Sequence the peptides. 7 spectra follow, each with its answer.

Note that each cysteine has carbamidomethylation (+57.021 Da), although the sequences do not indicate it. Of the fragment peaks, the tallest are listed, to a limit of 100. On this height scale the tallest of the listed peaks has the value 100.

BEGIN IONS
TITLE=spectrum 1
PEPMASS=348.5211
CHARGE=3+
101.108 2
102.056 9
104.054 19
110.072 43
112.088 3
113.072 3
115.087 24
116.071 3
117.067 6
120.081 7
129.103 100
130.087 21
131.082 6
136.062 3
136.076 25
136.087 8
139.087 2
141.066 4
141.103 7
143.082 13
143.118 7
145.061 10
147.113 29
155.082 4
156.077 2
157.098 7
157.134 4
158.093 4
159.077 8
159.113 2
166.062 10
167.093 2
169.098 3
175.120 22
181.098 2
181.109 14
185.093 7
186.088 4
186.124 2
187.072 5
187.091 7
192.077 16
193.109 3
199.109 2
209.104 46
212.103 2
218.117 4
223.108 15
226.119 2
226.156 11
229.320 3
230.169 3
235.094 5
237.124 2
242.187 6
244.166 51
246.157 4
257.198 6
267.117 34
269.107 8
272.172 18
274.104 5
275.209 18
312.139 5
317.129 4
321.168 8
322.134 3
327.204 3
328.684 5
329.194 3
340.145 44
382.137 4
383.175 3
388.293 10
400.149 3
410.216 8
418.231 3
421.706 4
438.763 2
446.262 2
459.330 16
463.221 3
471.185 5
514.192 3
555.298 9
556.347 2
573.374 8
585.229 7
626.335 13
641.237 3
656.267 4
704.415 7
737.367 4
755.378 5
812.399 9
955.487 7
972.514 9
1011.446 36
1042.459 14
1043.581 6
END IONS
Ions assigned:
| m/z | ion |
|---|---|
| 147.11 | y(1)+ +K |
| 275.21 | y(2)+ +K |
| 388.29 | y(3)+ +I |
| 459.33 | y(4)+ +A |
| 230.17 | y(4)++ |
| 573.37 | y(5)+ +N |
| 704.42 | y(6)+ +M |
| 418.23 | y(7)++ +M |
| 972.51 | y(8)+ +H |
| 209.10 | b(2)+ +AH |
| 340.15 | b(3)+ +M |
| 471.19 | b(4)+ +M |
| 585.23 | b(5)+ +N |
| 656.27 | b(6)+ +A |
| 129.10 | y(1)-H2O+ |
| 130.09 | y(1)-NH3+ |
| 257.20 | y(2)-H2O+ |
| 556.35 | y(5)-NH3+ |
| 955.49 | y(8)-NH3+ |
| 322.13 | b(3)-H2O+ |
| 181.11 | a(2)+ |
| 317.13 | internal MNA |
| 400.15 | internal HMM |
| 514.19 | internal HMMN |
| 101.11 | imm(K) |
| 104.05 | imm(M) |
| 110.07 | imm(H) |
Top hit: AHMMNAIKK (0.99)
Elemental formula: C44H78N14O11S2 | Monoisotopic mass: 1042.5416 Da | Matched intensity: 43% | From protein: Probable rRNA-processing protein EBP2 (Ebna1bp2, Q9D903)

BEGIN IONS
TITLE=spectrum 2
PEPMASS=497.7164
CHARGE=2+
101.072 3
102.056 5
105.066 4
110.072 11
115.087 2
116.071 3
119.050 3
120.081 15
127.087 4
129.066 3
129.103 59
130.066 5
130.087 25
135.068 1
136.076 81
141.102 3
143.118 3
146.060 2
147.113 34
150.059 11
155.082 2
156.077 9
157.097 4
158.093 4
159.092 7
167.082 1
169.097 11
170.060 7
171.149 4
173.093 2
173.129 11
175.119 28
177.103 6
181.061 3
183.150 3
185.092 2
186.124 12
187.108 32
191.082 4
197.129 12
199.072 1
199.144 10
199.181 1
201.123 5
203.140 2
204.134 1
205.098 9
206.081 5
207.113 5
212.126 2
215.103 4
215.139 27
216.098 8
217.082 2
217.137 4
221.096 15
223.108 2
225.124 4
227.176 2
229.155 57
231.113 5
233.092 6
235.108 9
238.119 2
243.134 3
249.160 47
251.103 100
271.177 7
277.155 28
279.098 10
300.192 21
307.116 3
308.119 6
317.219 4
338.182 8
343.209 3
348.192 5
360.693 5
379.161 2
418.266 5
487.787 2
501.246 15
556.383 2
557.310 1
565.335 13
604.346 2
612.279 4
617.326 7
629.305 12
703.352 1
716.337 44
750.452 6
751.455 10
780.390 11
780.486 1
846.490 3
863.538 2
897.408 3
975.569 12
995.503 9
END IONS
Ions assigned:
| m/z | ion |
|---|---|
| 175.12 | y(1)+ +R |
| 338.18 | y(2)+ +Y |
| 501.25 | y(3)+ +Y |
| 629.31 | y(4)+ +Q |
| 716.34 | y(5)+ +S |
| 279.10 | b(2)+ +DY |
| 158.09 | y(1)-NH3+ |
| 612.28 | y(4)-NH3+ |
| 251.10 | a(2)+ |
| 379.16 | internal YSQ |
| 101.07 | imm(Q) |
| 136.08 | imm(Y) |
Top hit: DYSQYYR (0.99)
Elemental formula: C45H59N11O15 | Monoisotopic mass: 993.4192 Da | Matched intensity: 30% | From protein: Keratin, type I cytoskeletal 17 (KRT17, Q04695)

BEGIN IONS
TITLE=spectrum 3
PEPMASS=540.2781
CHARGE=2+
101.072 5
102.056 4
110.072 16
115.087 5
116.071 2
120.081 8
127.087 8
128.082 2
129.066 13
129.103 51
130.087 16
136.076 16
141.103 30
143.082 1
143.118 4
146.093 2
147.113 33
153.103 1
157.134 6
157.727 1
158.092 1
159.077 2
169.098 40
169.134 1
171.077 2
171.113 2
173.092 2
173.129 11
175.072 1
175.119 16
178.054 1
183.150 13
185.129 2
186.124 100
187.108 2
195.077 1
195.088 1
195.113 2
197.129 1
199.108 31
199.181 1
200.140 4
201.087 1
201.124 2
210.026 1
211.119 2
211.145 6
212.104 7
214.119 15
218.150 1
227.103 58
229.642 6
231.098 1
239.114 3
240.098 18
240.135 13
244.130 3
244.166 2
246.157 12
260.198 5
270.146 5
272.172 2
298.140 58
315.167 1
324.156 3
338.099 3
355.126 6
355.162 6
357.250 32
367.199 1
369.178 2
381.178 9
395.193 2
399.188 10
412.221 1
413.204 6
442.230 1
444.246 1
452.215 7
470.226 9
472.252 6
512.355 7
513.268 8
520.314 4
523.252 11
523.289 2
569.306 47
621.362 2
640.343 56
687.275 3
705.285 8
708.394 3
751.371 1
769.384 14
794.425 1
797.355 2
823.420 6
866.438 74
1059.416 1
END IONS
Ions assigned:
| m/z | ion |
|---|---|
| 175.12 | y(1)+ +R |
| 246.16 | y(2)+ +A |
| 472.25 | y(4)+ +PE |
| 569.31 | y(5)+ +P |
| 640.34 | y(6)+ +A |
| 769.38 | y(7)+ +E |
| 866.44 | y(8)+ +P |
| 214.12 | b(2)+ +NV |
| 158.09 | y(1)-NH3+ |
| 751.37 | y(7)-H2O+ |
| 186.12 | a(2)+ |
| 298.14 | internal PEA |
| 324.16 | internal PPE |
| 395.19 | internal PEAP |
| 102.06 | imm(E) |
Top hit: NVPEAPPEAR (0.99)
Elemental formula: C46H74N14O16 | Monoisotopic mass: 1078.5407 Da | Matched intensity: 39% | From protein: GNAS complex locus (Gnas, A0A571BE38)

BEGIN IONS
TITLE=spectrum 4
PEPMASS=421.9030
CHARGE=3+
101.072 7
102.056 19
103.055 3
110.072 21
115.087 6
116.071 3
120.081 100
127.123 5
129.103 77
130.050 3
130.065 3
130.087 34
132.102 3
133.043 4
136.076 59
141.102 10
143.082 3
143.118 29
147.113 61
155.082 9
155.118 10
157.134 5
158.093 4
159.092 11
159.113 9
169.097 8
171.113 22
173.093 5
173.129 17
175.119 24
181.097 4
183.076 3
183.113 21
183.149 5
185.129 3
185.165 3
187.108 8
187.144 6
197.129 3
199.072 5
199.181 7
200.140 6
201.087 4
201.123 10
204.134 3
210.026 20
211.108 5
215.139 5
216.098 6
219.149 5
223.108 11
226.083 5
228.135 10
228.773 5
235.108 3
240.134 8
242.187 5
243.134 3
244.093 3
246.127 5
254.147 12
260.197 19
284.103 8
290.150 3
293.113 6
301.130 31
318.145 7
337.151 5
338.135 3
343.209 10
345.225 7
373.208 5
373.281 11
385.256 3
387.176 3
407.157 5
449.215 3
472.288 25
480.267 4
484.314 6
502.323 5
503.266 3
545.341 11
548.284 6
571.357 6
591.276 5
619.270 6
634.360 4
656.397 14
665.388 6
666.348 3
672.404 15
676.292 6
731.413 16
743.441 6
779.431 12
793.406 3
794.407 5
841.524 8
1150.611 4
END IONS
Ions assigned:
| m/z | ion |
|---|---|
| 147.11 | y(1)+ +K |
| 260.20 | y(2)+ +L |
| 373.28 | y(3)+ +L |
| 187.14 | y(3)++ |
| 502.32 | y(4)+ +E |
| 665.39 | y(5)+ +Y |
| 779.43 | y(6)+ +N |
| 1150.61 | y(9)+ +NEK |
| 228.14 | b(2)+ +LN |
| 129.10 | y(1)-H2O+ |
| 130.09 | y(1)-NH3+ |
| 242.19 | y(2)-H2O+ |
| 484.31 | y(4)-H2O+ |
| 211.11 | b(2)-NH3+ |
| 200.14 | a(2)+ |
| 407.16 | internal NYE |
| 102.06 | imm(E) |
| 136.08 | imm(Y) |
Top hit: LNEKNYELLK (0.99)
Elemental formula: C57H94N14O18 | Monoisotopic mass: 1262.6871 Da | Matched intensity: 32% | From protein: V-type proton ATPase subunit H (Atp6v1h, Q8BVE3)

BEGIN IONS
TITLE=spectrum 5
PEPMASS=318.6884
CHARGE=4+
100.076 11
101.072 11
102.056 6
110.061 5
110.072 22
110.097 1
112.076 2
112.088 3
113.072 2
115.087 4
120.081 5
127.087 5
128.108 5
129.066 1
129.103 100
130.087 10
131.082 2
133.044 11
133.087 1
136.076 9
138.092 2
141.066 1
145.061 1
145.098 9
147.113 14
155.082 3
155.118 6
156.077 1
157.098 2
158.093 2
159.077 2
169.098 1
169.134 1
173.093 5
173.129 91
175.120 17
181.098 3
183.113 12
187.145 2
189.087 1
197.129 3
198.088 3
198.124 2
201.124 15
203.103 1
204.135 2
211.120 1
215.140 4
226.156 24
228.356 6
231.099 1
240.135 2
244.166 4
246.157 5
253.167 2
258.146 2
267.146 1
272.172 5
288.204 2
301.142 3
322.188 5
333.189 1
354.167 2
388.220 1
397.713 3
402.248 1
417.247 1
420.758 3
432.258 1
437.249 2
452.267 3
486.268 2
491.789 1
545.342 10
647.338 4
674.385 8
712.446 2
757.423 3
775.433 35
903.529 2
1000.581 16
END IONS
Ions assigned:
| m/z | ion |
|---|---|
| 147.11 | y(1)+ +K |
| 432.26 | y(3)+ +RE |
| 545.34 | y(4)+ +I |
| 674.39 | y(5)+ +E |
| 775.43 | y(6)+ +T |
| 388.22 | y(6)++ |
| 903.53 | y(7)+ +K |
| 452.27 | y(7)++ |
| 1000.58 | y(8)+ +P |
| 173.09 | b(2)+ +AT |
| 129.10 | y(1)-H2O+ |
| 130.09 | y(1)-NH3+ |
| 258.15 | y(2)-H2O+ |
| 757.42 | y(6)-H2O+ |
| 491.79 | y(8)-H2O++ |
| 155.08 | b(2)-H2O+ |
| 145.10 | a(2)+ |
| 244.17 | a(3)+ |
| 102.06 | imm(E) |
| 112.09 | imm(R-NH3) |
Top hit: ATVPKTEIREK (0.99)
Elemental formula: C55H98N16O18 | Monoisotopic mass: 1270.7245 Da | Matched intensity: 40% | From protein: Small ribosomal subunit protein eS24 (Rps24, P62849)

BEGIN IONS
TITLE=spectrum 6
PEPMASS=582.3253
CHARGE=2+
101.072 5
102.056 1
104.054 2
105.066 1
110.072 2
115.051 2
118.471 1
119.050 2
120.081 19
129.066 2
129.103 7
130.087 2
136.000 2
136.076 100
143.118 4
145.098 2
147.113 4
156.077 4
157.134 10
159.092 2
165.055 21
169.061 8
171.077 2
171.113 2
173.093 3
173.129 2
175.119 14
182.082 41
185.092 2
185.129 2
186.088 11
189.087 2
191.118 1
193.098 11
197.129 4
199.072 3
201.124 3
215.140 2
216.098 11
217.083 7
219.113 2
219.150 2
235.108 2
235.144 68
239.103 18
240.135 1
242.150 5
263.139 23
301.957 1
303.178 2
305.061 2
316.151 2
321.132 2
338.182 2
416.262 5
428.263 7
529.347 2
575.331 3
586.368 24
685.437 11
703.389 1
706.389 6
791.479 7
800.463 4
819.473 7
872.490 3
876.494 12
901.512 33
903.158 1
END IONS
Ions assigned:
| m/z | ion |
|---|---|
| 175.12 | y(1)+ +R |
| 303.18 | y(2)+ +Q |
| 416.26 | y(3)+ +L |
| 529.35 | y(4)+ +I |
| 586.37 | y(5)+ +G |
| 685.44 | y(6)+ +V |
| 800.46 | y(7)+ +D |
| 901.51 | y(8)+ +T |
| 263.14 | b(2)+ +YV |
| 235.14 | a(2)+ |
| 143.12 | internal GI-CO |
| 171.11 | internal GI |
| 173.13 | internal VT-CO |
| 189.09 | internal TD-CO |
| 199.07 | internal TD-H2O |
| 201.12 | internal VT |
| 217.08 | internal TD |
| 242.15 | internal LQ |
| 316.15 | internal VTD |
| 101.07 | imm(Q) |
| 136.08 | imm(Y) |
Top hit: YVTDVGILQR (0.99)
Elemental formula: C52H86N14O16 | Monoisotopic mass: 1162.6346 Da | Matched intensity: 55% | From protein: Cell division control protein 45 homolog (Cdc45, Q9Z1X9)

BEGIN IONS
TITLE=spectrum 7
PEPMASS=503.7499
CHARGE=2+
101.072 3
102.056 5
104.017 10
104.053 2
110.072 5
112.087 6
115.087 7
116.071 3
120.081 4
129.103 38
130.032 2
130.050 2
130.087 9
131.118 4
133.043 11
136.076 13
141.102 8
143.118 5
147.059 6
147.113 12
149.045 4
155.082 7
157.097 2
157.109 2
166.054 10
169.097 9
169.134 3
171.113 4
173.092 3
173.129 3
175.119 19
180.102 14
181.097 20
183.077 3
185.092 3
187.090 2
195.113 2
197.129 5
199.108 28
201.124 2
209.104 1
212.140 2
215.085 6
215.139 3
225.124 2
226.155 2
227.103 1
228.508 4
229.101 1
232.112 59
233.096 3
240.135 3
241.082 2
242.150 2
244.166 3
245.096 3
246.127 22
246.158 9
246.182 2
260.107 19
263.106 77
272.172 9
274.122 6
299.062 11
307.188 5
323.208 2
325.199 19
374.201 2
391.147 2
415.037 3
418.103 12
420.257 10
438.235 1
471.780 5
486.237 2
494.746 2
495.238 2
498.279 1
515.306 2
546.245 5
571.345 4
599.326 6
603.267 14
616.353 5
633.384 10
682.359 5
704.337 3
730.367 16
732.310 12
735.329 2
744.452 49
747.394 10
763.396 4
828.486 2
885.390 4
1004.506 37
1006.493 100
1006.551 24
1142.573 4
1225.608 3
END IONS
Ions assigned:
| m/z | ion |
|---|---|
| 175.12 | y(1)+ +R |
| 272.17 | y(2)+ +P |
| 515.31 | y(4)+ +SR |
| 616.35 | y(5)+ +T |
| 747.39 | y(6)+ +M |
| 374.20 | y(6)++ |
| 260.11 | b(2)+ +CV |
| 391.15 | b(3)+ +M |
| 735.33 | b(6)+ +TSR |
| 157.11 | y(1)-H2O+ |
| 498.28 | y(4)-NH3+ |
| 599.33 | y(5)-NH3+ |
| 730.37 | y(6)-NH3+ |
| 133.04 | a(1)+ |
| 232.11 | a(2)+ |
| 494.75 | precursor-H2O++ |
| 495.24 | precursor-NH3++ |
| 1006.49 | precursor+ |
| 104.05 | imm(M) |
| 112.09 | imm(R-NH3) |
Top hit: CVMTSRPR (0.98)
Elemental formula: C39H71N15O12S2 | Monoisotopic mass: 1005.4848 Da | Matched intensity: 30% | From protein: Small ribosomal subunit protein uS14m (Mrps14, Q9CR88)

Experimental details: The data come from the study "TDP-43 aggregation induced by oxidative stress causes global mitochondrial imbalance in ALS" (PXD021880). The sample is from Mus musculus. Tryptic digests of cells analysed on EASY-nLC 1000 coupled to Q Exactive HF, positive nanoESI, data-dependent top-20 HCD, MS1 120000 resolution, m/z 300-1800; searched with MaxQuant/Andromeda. The sample was digested using trypsin. For these measurements the instrument was Q Exactive HF. Fragment m/z values are singly charged equivalents where a charge could be assigned, and as recorded otherwise.